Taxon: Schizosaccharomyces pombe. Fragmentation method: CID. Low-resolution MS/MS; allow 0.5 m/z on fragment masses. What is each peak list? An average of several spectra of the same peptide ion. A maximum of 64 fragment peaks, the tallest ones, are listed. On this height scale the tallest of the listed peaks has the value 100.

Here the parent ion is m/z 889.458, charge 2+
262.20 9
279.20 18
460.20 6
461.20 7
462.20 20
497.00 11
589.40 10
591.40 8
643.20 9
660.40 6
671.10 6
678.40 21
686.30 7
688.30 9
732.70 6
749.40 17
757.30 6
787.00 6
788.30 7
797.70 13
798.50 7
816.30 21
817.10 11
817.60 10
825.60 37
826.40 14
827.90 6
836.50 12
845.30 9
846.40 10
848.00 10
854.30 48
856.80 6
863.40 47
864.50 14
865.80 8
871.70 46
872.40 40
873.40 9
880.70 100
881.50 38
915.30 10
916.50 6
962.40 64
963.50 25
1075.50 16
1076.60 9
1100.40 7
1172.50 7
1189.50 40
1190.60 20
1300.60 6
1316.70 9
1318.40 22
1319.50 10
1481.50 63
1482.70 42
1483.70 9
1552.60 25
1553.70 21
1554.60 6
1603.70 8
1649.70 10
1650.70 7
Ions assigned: p-H2O^2 880.70; y9 962.40; y13 1481.50; y8 863.40; y13 13C 1482.70; y11 1189.50; y15^2 825.60; y9 13C 963.50; y14 1552.60; y12 1318.40; y6 678.40; y14 13C 1553.70; b7 816.30; y11 13C 1190.60; y4 462.20; b3-H2O 279.20; y7 749.40; y10 1075.50; y8 13C 864.50; y8-NH3 846.40; b5 589.40; y12 13C 1319.50; y15 1649.70; b8 915.30; y8-H2O 845.30; b12 1316.70; y10 13C 1076.60; y5 591.40; b15 1603.70; y15 13C 1650.70; b10 1100.40; b6-NH3 686.30; y11-NH3 1172.50; a7 788.30; b4 460.20; y12-H2O 1300.60
Match: KPAYENIVNASESSLR, probability 99%
Elemental formula: C76H124N22O27 | Calculated mass: 1776.9006 Da | Intensity explained: 67% | Bonds covered: 13 of 15 | Protein: Staphylococcal nuclease domain-containing protein 1 (snd1, Q9Y7U7) | Protein positions: 466-481 | Protein's organism: Schizosaccharomyces pombe | Order not fixed by the main ion series: S13-L15